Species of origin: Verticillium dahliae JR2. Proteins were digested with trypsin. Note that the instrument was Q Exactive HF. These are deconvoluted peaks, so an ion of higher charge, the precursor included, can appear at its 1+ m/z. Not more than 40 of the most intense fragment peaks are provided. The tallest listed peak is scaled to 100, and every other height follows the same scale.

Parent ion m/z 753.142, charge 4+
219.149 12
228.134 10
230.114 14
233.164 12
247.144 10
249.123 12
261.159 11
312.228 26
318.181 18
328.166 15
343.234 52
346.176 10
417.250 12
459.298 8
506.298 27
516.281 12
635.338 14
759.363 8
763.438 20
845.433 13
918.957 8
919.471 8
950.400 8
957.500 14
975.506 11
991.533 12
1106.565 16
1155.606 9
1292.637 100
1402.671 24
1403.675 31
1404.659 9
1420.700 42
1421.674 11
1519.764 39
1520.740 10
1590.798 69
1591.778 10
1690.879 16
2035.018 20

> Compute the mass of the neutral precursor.
Applying (m/z − 1.00728) × 4 yields 3008.539 Da.

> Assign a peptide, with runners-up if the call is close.
VVIFTQGTEPTFVAVQGEDEVKEYPVK
Estimated probability: 0.99

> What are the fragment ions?
343.234: y3
506.298: y4
635.338: y5
763.438: y6
991.533: y8
1106.565: y9
1292.637: y11
1420.700: y12
1519.764: y13
1590.798: y14
845.433: y15(2+)
918.957: y16(2+)
2035.018: y18
312.228: b3
459.298: b4
975.506: b9
1402.671: y12-H2O
1403.675: y12-NH3
957.500: b9-H2O
1155.606: b11-H2O
219.149: internal FV-CO
228.134: internal VQ
230.114: internal TQ
233.164: internal IF-CO
247.144: internal FV
249.123: internal FT
261.159: internal IF
318.181: internal FVA
328.166: internal PTF-H2O
346.176: internal PTF
417.250: internal FVAV
516.281: internal PTFVA

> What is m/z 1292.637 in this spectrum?
The annotation at m/z 1292.637 is y11, which stands for the last 11 residues (GEDEVKEYPVK), charge 1+.

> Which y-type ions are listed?
y3, y4, y5, y6, y8, y9, y11, y12, y13, y14, y15, y16 and y18.

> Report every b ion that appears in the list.
b3, b4 and b9.